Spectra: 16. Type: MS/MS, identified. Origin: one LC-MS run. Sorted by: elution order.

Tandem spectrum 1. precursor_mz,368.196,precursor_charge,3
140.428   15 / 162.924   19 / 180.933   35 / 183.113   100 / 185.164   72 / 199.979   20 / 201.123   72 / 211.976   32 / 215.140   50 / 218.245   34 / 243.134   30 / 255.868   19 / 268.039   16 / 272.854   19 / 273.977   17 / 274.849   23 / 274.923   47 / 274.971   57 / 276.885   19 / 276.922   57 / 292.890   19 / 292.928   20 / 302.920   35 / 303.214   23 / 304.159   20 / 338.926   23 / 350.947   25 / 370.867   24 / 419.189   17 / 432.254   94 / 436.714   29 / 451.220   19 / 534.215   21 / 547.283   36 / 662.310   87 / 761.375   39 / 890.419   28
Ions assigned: 303.214 (y2); 432.254 (y3); 547.283 (y4); 662.310 (y5); 761.375 (y6); 890.419 (y7); 185.164 (a2)
Peptide call: VIEVDDERK (99%)
Chemical formula: C46H79N13O18 | Monoisotopic mass: 1101.5666 Da | Intensity explained: 29% | Cleavages seen: 6 of 8 | Species: Aspergillus fumigatus | Residues the ladder does not order: V1-I2, R8-K9

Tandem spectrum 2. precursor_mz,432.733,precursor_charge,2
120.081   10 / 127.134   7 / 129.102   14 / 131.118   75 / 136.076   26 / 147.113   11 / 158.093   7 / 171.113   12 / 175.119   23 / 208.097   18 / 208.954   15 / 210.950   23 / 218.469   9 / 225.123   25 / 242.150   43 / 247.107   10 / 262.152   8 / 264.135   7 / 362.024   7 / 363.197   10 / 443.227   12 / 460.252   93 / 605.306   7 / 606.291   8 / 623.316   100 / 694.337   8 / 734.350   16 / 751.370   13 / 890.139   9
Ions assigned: 175.119 (y1); 262.152 (y2); 363.197 (y3); 460.252 (y4); 623.316 (y5); 751.370 (y6); 242.150 (b2); 158.093 (y1-NH3); 443.227 (y4-NH3); 605.306 (y5-H2O); 606.291 (y5-NH3); 734.350 (y6-NH3); 225.123 (b2-NH3); 136.076 (immonium Y)
Peptide call: LQYPTSR (99%)
Chemical formula: C38H61N11O12 | Monoisotopic mass: 863.4501 Da | Intensity explained: 63% | Cleavages seen: 6 of 6 | Species: Aspergillus fumigatus | Residues the ladder does not order: none

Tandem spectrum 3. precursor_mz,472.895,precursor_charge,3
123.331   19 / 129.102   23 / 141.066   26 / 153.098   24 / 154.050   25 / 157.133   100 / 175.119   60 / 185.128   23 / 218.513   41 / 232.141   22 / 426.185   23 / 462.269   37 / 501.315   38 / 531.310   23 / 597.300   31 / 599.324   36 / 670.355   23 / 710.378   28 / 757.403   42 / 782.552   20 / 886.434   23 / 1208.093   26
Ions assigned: 175.119 (y1); 462.269 (y4); 599.324 (y5); 670.355 (y6); 757.403 (y7); 886.434 (y8); 185.128 (b2); 157.133 (a2)
Peptide call: ALGSSDESAHSSIR (99%)
Chemical formula: C56H93N19O24 | Monoisotopic mass: 1415.6641 Da | Intensity explained: 48% | Cleavages seen: 7 of 13 | Species: Aspergillus fumigatus | Residues the ladder does not order: A1-L2, G3-D6, S11-I13

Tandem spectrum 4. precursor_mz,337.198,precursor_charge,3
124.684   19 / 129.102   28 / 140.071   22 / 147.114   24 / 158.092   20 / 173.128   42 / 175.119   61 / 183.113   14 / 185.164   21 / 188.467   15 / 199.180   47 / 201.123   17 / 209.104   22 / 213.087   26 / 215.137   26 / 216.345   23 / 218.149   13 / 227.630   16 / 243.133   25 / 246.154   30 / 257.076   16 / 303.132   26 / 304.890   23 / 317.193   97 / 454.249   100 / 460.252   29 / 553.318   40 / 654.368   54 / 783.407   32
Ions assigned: 175.119 (y1); 246.154 (y2); 317.193 (y3); 454.249 (y4); 227.630 (y4 2+); 553.318 (y5); 654.368 (y6); 783.407 (y7); 158.092 (y1-NH3); 199.180 (a2); 173.128 (int TV-CO); 183.113 (int TV-H2O); 201.123 (int TV); 209.104 (int HA); 215.137 (int IE-CO); 243.133 (int IE)
Peptide call: IIETVHAAR (99%)
Chemical formula: C44H76N14O13 | Monoisotopic mass: 1008.5716 Da | Intensity explained: 69% | Cleavages seen: 7 of 8 | Species: Aspergillus fumigatus | Residues the ladder does not order: none

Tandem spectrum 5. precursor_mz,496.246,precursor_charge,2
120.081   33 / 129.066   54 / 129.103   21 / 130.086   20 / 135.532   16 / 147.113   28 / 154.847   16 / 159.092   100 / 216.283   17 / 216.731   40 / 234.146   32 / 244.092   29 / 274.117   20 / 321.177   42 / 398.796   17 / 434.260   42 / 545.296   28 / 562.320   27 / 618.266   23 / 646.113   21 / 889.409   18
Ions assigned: 147.113 (y1); 234.146 (y2); 321.177 (y3); 434.260 (y4); 562.320 (y5); 129.066 (b2); 244.092 (b3); 129.103 (y1-H2O); 130.086 (y1-NH3); 545.296 (y5-NH3); 159.092 (immonium W)
Peptide call: AGDWQLSSK (99%)
Chemical formula: C43H66N12O15 | Monoisotopic mass: 990.4771 Da | Intensity explained: 66% | Cleavages seen: 7 of 8 | Species: Aspergillus fumigatus | Residues the ladder does not order: A1-G2

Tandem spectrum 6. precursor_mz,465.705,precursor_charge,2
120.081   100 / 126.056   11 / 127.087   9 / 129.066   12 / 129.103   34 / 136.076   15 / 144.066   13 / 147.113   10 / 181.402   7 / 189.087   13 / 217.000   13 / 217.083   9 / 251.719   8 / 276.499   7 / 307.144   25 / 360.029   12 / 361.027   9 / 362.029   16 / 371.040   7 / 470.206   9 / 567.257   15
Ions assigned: 147.113 (y1); 307.144 (y2); 470.206 (y3); 567.257 (y4); 217.083 (b2); 129.103 (y1-H2O); 189.087 (a2); 120.081 (immonium F); 136.076 (immonium Y)
Peptide call: DTFPYC[Carbamidomethyl]K (99%)
Chemical formula: C42H59N9O13S | Monoisotopic mass: 929.3953 Da | Intensity explained: 65% | Cleavages seen: 5 of 6 | Residues the ladder does not order: D1-T2

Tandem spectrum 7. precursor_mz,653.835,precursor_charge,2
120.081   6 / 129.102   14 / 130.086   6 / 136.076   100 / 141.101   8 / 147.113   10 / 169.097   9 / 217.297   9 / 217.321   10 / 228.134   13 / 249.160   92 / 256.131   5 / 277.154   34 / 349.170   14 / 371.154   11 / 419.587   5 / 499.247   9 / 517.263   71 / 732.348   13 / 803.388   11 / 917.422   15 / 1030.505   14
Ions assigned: 147.113 (y1); 349.170 (y3); 517.263 (y5); 732.348 (y7); 803.388 (y8); 917.422 (y9); 1030.505 (y10); 277.154 (b2); 129.102 (y1-H2O); 130.086 (y1-NH3); 499.247 (y5-H2O); 249.160 (a2); 141.101 (int PA-CO); 169.097 (int PA); 228.134 (int IN); 371.154 (int PASD); 136.076 (immonium Y)
Peptide call: YIINASQPASDK (99%)
Chemical formula: C57H91N15O20 | Monoisotopic mass: 1305.6565 Da | Intensity explained: 93% | Cleavages seen: 7 of 11 | Species: Aspergillus fumigatus | Residues the ladder does not order: Y1-I2, S6-Q7, P8-A9, S10-D11

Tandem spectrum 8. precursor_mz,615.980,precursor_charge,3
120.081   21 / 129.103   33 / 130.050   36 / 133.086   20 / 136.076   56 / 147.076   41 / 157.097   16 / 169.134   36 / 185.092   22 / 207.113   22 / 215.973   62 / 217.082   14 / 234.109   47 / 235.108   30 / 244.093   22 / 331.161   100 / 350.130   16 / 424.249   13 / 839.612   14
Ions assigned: 147.076 (y1); 234.109 (y2); 331.161 (y3); 235.108 (b2); 130.050 (y1-NH3); 217.082 (y2-NH3); 207.113 (a2); 157.097 (int PS-CO); 185.092 (int PS); 136.076 (immonium Y)
Peptide call: YADEATKEVIAAGPVPSQ (90%)
Chemical formula: C81H128N20O29 | Monoisotopic mass: 1844.9156 Da | Intensity explained: 62% | Cleavages seen: 4 of 17 | Species: Aspergillus fumigatus | Residues the ladder does not order: Y1-A2, D3-V15

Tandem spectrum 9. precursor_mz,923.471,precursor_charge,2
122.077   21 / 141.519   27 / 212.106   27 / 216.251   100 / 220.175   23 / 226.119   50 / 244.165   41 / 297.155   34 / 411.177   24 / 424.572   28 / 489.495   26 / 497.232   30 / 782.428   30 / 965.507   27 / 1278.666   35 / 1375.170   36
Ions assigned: 244.165 (y2); 1278.666 (y12); 297.155 (b3); 497.232 (b5)
Peptide call: APQAEAPQAEAPQIEAPK (90%)
Chemical formula: C80H128N22O28 | Monoisotopic mass: 1844.9268 Da | Intensity explained: 25% | Cleavages seen: 4 of 17 | Species: Aspergillus fumigatus | Residues the ladder does not order: A1-Q3, A4-E5, P7-A16, P17-K18

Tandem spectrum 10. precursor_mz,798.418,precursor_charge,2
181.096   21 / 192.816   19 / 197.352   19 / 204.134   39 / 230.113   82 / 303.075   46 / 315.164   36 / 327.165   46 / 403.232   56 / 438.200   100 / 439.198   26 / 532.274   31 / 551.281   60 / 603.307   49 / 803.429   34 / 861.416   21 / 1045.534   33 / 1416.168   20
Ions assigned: 204.134 (y2); 403.232 (y4); 532.274 (y5); 603.307 (y6); 803.429 (y8); 438.200 (b4); 551.281 (b5); 315.164 (y3-NH3); 181.096 (a2); 230.113 (int TQ); 327.165 (int PTQ)
Peptide call: [Gln->pyro-Glu]-QPTQLELSIAEAQGK (99%)
Chemical formula: C69H114N18O25 | Monoisotopic mass: 1594.8203 Da | Intensity explained: 75% | Cleavages seen: 7 of 14 | Species: Aspergillus fumigatus | Residues the ladder does not order: Q1-Q4, E6-L7, S8-I9, A12-Q13, G14-K15

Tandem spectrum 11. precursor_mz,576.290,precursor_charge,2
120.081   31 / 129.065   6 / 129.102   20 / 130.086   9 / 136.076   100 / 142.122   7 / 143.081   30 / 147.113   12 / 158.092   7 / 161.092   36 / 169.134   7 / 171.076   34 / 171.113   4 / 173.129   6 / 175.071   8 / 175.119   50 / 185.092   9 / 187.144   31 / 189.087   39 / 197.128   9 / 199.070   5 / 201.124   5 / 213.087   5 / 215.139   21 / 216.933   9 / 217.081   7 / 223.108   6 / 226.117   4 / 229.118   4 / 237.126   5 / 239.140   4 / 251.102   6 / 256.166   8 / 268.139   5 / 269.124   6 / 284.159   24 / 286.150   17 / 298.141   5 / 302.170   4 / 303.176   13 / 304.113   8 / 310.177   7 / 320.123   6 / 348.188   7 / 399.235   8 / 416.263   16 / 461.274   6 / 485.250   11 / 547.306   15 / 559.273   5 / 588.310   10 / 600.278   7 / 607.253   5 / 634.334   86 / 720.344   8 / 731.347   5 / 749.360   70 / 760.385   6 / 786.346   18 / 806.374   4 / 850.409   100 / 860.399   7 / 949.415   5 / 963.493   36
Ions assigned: 175.119 (y1); 303.176 (y2); 416.263 (y3); 547.306 (y4); 634.334 (y5); 749.360 (y6); 850.409 (y7); 963.493 (y8); 189.087 (b2); 302.170 (b3); 158.092 (y1-NH3); 286.150 (y2-NH3); 399.235 (y3-NH3); 731.347 (y6-H2O); 171.076 (b2-H2O); 284.159 (b3-H2O); 161.092 (a2); 187.144 (int TL-CO); 197.128 (int TL-H2O); 199.070 (int TD-H2O); 215.139 (int TL); 217.081 (int TD); 304.113 (int TDS)
Peptide call: STLTDSMIQR (99%)
Chemical formula: C46H82N14O18S | Monoisotopic mass: 1150.5652 Da | Intensity explained: 60% | Cleavages seen: 8 of 9 | Species: Aspergillus fumigatus | Residues the ladder does not order: S1-T2

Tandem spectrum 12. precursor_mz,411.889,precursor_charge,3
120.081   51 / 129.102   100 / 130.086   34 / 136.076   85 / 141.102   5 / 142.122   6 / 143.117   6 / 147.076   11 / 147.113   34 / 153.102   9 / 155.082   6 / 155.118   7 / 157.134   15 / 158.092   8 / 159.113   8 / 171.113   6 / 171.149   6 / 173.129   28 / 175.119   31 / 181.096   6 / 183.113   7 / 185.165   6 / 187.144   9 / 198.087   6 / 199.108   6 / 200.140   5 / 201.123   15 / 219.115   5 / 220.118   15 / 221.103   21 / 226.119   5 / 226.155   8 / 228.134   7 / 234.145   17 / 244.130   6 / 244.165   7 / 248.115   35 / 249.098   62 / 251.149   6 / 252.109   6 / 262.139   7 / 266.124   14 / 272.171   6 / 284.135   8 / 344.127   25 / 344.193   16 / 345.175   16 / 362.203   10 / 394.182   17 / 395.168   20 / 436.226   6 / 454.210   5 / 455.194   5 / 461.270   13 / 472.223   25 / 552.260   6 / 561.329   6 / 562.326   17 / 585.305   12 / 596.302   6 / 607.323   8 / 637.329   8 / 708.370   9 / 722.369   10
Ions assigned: 147.113 (y1); 234.145 (y2); 362.203 (y3); 461.270 (y4); 562.326 (y5); 226.155 (b2); 472.223 (b4); 585.305 (b5); 129.102 (y1-H2O); 130.086 (y1-NH3); 344.193 (y3-H2O); 345.175 (y3-NH3); 454.210 (b4-H2O); 455.194 (b4-NH3); 344.127 (int PMD)
Peptide call: KPMDLSTVQSK (99%)
Chemical formula: C52H92N14O18S | Monoisotopic mass: 1232.6435 Da | Intensity explained: 34% | Cleavages seen: 8 of 10 | Species: Aspergillus fumigatus | Residues the ladder does not order: K1-P2, M3-D4

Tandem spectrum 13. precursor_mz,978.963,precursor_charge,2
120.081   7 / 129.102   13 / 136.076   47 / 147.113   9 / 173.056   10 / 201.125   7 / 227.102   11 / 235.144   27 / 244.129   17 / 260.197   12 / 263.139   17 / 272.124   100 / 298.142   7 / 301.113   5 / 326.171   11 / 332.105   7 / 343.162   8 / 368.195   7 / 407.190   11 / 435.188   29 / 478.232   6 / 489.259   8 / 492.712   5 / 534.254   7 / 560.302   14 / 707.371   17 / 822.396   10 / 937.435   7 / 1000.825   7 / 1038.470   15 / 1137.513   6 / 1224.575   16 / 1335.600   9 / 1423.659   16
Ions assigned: 147.113 (y1); 260.197 (y2); 489.259 (y4); 560.302 (y5); 707.371 (y6); 822.396 (y7); 937.435 (y8); 1038.470 (y9); 1224.575 (y11); 1423.659 (y13); 173.056 (b2); 272.124 (b3); 435.188 (b4); 534.254 (b5); 129.102 (y1-H2O); 1335.600 (y12-NH3); 244.129 (a3); 407.190 (a4); 201.125 (int VT); 235.144 (int VY-CO); 263.139 (int VY); 301.113 (int AND); 332.105 (int TDD); 343.162 (int NDL); 120.081 (immonium F); 136.076 (immonium Y)
Peptide call: DGVYVAQSVTDDFANDLK (99%)
Chemical formula: C85H129N21O32 | Monoisotopic mass: 1955.9113 Da | Intensity explained: 88% | Cleavages seen: 13 of 17 | Species: Aspergillus fumigatus | Residues the ladder does not order: D1-G2, A6-Q7, S8-V9, N15-D16

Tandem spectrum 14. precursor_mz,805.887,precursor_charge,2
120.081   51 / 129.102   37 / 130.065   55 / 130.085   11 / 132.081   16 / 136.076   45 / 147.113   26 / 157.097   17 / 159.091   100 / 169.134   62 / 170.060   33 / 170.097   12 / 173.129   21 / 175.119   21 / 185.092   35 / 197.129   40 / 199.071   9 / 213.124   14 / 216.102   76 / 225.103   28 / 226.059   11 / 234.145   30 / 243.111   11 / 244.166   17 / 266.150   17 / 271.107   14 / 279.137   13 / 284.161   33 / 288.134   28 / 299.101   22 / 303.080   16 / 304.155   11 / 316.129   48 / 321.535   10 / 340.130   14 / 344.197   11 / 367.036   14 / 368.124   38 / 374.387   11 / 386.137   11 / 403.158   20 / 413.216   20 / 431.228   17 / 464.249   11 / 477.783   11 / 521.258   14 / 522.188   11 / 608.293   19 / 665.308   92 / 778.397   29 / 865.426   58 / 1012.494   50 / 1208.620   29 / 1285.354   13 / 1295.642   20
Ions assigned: 147.113 (y1); 234.145 (y2); 521.258 (y5); 608.293 (y6); 665.308 (y7); 778.397 (y8); 865.426 (y9); 1012.494 (y10); 1208.620 (y12); 1295.642 (y13); 316.129 (b2); 403.158 (b3); 129.102 (y1-H2O); 130.085 (y1-NH3); 288.134 (a2); 157.097 (int SP-CO); 169.134 (int PV-CO); 185.092 (int SP); 197.129 (int PV); 266.150 (int SPV-H2O); 284.161 (int SPV); 344.197 (int PVF); 431.228 (int SPVF); 120.081 (immonium F); 159.091 (immonium W)
Peptide call: WESPVFSIGSASESK (99%)
Chemical formula: C72H107N17O25 | Monoisotopic mass: 1609.7624 Da | Intensity explained: 60% | Cleavages seen: 10 of 14 | Species: Aspergillus fumigatus | Residues the ladder does not order: W1-E2, P4-V5, A11-E13

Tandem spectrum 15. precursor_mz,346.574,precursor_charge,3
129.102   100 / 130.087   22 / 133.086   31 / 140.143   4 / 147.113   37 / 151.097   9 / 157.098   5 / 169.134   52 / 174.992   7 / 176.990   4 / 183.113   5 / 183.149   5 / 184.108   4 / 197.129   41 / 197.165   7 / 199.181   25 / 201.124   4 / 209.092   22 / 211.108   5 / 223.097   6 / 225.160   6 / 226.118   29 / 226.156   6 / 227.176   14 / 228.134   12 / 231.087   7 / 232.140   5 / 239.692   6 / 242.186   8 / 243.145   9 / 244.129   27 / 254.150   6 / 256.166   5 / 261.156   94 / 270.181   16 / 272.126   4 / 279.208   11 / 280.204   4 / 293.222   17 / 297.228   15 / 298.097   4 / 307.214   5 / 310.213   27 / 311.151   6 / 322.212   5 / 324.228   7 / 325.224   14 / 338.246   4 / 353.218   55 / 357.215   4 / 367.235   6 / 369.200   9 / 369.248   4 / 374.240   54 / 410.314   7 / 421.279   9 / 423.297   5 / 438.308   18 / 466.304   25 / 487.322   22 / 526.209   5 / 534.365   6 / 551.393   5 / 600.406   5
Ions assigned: 147.113 (y1); 261.156 (y2); 374.240 (y3); 487.322 (y4); 600.406 (y5); 242.186 (b2); 438.308 (b4); 551.393 (b5); 129.102 (y1-H2O); 130.087 (y1-NH3); 243.145 (y2-H2O); 244.129 (y2-NH3); 357.215 (y3-NH3); 225.160 (b2-NH3); 322.212 (b3-NH3); 421.279 (b4-NH3); 534.365 (b5-NH3); 324.228 (b6-NH3 2+); 410.314 (a4); 310.213 (int PVL); 325.224 (int KPV); 423.297 (int PVLI)
Peptide call: IKPVLIINK (99%)
Chemical formula: C50H92N12O11 | Monoisotopic mass: 1036.7009 Da | Intensity explained: 49% | Cleavages seen: 6 of 8 | Species: Aspergillus fumigatus | Residues the ladder does not order: I1-K2, P3-V4

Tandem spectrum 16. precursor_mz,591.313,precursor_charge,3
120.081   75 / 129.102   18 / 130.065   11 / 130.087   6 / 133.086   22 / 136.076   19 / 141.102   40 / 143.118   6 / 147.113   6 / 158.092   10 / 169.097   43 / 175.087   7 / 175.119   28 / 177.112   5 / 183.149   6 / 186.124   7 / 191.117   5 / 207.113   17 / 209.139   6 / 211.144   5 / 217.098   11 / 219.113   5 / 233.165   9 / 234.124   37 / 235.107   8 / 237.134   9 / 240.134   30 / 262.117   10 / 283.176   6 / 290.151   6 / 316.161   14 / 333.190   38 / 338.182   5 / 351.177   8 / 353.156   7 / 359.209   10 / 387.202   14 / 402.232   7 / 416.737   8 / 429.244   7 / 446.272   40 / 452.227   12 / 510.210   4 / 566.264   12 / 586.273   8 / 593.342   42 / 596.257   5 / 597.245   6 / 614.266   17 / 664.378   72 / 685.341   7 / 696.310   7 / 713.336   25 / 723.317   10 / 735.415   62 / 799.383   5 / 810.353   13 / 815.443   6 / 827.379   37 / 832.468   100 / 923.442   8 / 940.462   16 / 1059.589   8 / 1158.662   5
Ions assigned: 175.119 (y1); 333.190 (y3); 446.272 (y4); 593.342 (y5); 664.378 (y6); 735.415 (y7); 832.468 (y8); 416.737 (y8 2+); 1059.589 (y10); 1158.662 (y11); 262.117 (b2); 614.266 (b5); 713.336 (b6); 827.379 (b7); 940.462 (b8); 158.092 (y1-NH3); 316.161 (y3-NH3); 429.244 (y4-NH3); 359.209 (y7-H2O 2+); 815.443 (y8-NH3); 596.257 (b5-H2O); 597.245 (b5-NH3); 696.310 (b6-NH3); 810.353 (b7-NH3); 923.442 (b8-NH3); 234.124 (a2); 586.273 (a5); 685.341 (a6); 799.383 (a7); 141.102 (int PA-CO); 169.097 (int PA); 183.149 (int IP-CO); 191.117 (int AF-CO); 209.139 (int HV-CO); 211.144 (int IP); 219.113 (int AF); 237.134 (int HV); 240.134 (int PAA); 290.151 (int AAF); 338.182 (int THV); 351.177 (int HVN); 353.156 (int NTH); 387.202 (int PAAF); 452.227 (int NTHV); 120.081 (immonium F)
Peptide call: NFNTHVNIPAAFIGTR (99%)
Chemical formula: C80H122N24O22 | Monoisotopic mass: 1770.9166 Da | Intensity explained: 83% | Cleavages seen: 11 of 15 | Species: Aspergillus fumigatus | Residues the ladder does not order: N1-F2, N3-H5, G14-T15

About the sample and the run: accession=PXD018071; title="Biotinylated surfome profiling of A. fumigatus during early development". The sample was obtained from Aspergillus fumigatus CEA10. Sample details: strain: CEA10; extract: SDS buffer extract. The proteins had been digested by trypsin. What were the spectra measured on? Q Exactive HF.